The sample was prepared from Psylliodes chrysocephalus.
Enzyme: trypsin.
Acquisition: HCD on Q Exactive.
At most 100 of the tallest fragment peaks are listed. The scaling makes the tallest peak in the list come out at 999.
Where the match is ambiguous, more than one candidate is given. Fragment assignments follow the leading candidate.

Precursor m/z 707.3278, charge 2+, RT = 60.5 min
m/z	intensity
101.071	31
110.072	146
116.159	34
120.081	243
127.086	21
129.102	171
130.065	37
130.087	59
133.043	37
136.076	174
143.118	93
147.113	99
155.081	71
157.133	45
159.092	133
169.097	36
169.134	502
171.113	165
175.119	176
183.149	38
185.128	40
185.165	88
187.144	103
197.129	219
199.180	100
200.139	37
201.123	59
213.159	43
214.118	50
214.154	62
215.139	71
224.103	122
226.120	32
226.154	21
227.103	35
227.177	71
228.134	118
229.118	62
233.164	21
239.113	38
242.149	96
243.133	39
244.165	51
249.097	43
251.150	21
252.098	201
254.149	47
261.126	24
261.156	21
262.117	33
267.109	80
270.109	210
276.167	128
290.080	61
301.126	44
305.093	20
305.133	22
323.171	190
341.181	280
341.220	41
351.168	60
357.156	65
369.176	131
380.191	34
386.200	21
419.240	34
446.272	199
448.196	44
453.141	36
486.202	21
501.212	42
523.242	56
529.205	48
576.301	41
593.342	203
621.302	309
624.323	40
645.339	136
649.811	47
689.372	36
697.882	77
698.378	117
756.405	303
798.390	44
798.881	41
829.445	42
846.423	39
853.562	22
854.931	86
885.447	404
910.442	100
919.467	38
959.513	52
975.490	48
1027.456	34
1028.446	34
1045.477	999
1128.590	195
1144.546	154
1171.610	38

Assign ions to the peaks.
[(175.119, "y1 +R"), (276.167, "y2 +T"), (446.272, "y4 +GI"), (593.342, "y5 +F"), (756.405, "y6 +Y"), (885.447, "y7 +E"), (1045.477, "y8 +C(cam)"), (523.242, "y8++"), (1144.546, "y9 +V"), (621.302, "y10++ +P"), (649.811, "y11++ +G"), (270.109, "b3 +N(deam)GP"), (369.176, "b4 +V"), (529.205, "b5 +C(cam)"), (1028.446, "y8-NH3"), (252.098, "b3-H2O"), (351.168, "b4-H2O"), (341.181, "a4"), (501.212, "a5"), (127.086, "int GP-CO"), (143.118, "int GI-CO"), (155.081, "int GP"), (169.134, "int PV-CO"), (171.113, "int GI"), (187.144, "int IT-CO"), (197.129, "int PV"), (215.139, "int IT"), (254.149, "int GPV"), (290.080, "int C(cam)E"), (453.141, "int C(cam)EY"), (486.202, "int PVC(cam)E"), (120.081, "imm F"), (133.043, "imm C(cam)"), (136.076, "imm Y")]

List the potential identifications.
N(deam)GPVC(cam)EYFGITR, probability 0.99

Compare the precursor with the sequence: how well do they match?
Against the calculated m/z of 707.3270, the error is +1.1 ppm.

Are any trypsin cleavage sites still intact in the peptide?
None were missed.